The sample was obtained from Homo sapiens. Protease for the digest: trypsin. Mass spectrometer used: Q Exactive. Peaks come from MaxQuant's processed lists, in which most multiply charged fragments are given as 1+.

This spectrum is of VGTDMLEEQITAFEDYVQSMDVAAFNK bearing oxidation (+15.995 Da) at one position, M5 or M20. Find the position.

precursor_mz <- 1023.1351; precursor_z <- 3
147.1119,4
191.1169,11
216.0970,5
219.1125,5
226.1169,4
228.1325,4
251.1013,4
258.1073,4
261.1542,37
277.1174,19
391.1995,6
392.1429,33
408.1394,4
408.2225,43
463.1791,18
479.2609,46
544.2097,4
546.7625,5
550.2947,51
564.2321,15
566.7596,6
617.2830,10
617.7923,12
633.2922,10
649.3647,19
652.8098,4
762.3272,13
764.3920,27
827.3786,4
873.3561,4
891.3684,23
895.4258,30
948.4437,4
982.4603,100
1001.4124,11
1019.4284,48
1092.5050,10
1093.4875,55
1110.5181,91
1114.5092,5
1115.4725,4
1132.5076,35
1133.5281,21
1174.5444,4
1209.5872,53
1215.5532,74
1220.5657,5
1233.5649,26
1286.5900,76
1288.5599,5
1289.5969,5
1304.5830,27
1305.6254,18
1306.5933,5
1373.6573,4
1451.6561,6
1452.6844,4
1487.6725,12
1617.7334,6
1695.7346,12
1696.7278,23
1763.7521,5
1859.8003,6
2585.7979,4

The ions y9 at 982.4603, y10 at 1110.5181 and y11 at 1209.5872 fit M5 and not M20. VGTDM[Oxidation]LEEQITAFEDYVQSMDVAAFNK, with M5 as the site.

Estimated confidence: 99%
Explained peaks: 982.46 -> y9, 1110.52 -> y10, 1286.59 -> b12-H2O, 1215.55 -> b11-H2O, 1093.49 -> y10-NH3, 1209.59 -> y11, 550.29 -> y5, 1019.43 -> b9, 479.26 -> y4, 408.22 -> y3, 261.15 -> y2, 1132.51 -> b10, 392.14 -> int. FED, 895.43 -> y8, 1304.58 -> b12, 764.39 -> y7, 1233.56 -> b11, 1696.73 -> b15 13C, 891.37 -> b8, 649.36 -> y6, 277.12 -> int. FE, 463.18 -> int. AFED, 762.33 -> b7, 1695.73 -> b15, 1487.67 -> y13, 191.12 -> int. AF-CO, 1001.41 -> b9-H2O, 633.29 -> b6, 1092.51 -> y10-H2O, 1451.66 -> b13, 391.20 -> y3-NH3, 546.76 -> y10-H2O 2+, 1114.51 -> b10-H2O, 219.11 -> int. AF, 216.10 -> int. QS, 1115.47 -> b10-NH3, 408.14 -> int. EDY, 258.11 -> int. EQ, 228.13 -> int. VQ, 827.38 -> b8-CH4SO, 147.11 -> y1, 873.36 -> b8-H2O